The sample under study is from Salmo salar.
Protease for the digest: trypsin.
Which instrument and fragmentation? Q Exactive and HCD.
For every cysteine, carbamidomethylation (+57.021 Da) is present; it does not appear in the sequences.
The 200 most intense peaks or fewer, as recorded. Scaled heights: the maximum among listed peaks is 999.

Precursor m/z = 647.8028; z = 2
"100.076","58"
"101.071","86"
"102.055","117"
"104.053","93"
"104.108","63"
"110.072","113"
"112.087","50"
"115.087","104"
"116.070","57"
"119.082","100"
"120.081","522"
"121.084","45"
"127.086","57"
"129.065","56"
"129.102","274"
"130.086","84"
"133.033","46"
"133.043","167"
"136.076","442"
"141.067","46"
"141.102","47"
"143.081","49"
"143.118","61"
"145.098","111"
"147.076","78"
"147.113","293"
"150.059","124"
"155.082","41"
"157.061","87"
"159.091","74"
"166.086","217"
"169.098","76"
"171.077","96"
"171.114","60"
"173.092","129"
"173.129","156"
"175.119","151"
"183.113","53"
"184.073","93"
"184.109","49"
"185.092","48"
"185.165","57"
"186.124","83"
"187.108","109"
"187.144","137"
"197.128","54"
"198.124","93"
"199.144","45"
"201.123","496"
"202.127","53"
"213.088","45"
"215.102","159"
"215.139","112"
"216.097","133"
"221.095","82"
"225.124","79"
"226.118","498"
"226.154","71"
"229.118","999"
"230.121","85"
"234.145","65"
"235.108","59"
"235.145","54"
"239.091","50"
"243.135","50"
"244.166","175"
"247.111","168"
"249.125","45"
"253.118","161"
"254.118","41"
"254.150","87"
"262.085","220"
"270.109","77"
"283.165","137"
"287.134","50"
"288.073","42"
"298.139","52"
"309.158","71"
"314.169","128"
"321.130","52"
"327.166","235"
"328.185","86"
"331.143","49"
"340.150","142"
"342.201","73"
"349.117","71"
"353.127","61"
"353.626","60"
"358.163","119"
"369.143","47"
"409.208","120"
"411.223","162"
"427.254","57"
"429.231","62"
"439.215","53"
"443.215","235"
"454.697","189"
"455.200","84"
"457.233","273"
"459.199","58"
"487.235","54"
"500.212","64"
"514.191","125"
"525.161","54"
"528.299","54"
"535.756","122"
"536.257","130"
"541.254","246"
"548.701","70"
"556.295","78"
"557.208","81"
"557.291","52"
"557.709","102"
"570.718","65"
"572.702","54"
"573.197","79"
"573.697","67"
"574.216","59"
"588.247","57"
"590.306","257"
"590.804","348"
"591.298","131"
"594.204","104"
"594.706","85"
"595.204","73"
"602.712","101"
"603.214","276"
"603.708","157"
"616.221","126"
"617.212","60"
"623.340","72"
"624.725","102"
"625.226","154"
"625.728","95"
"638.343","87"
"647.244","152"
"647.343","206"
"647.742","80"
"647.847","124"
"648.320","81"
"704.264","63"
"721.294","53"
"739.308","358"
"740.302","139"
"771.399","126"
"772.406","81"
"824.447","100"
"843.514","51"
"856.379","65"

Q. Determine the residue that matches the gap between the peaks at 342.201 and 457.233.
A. A difference of 115.032 is observed; it matches aspartate (D), residue mass 115.027.

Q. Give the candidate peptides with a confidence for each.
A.
1. VEIDVPQTCSF (confidence 99%)

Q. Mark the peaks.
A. y1 at 166.086, y2 at 253.118, y4 at 514.191, y6 at 739.308, b2 at 229.118, b3 at 342.201, b4 at 457.233, b5 at 556.295, y2-18 at 235.108, y5-17 at 625.226, y6-18 at 721.294, b4-18 at 439.215, a2 at 201.123, a4 at 429.231, a5 at 528.299, internal-PQT at 327.166, internal-IDV at 328.185, internal-EID-18 at 340.150, internal-TCS at 349.117, internal-EID at 358.163, Q immonium at 101.071, E immonium at 102.055, F immonium at 120.081, C(cam) immonium at 133.043, F immonium M+1 at 121.084, a2 M+1 at 202.127, b2 M+1 at 230.121, y2 M+1 at 254.118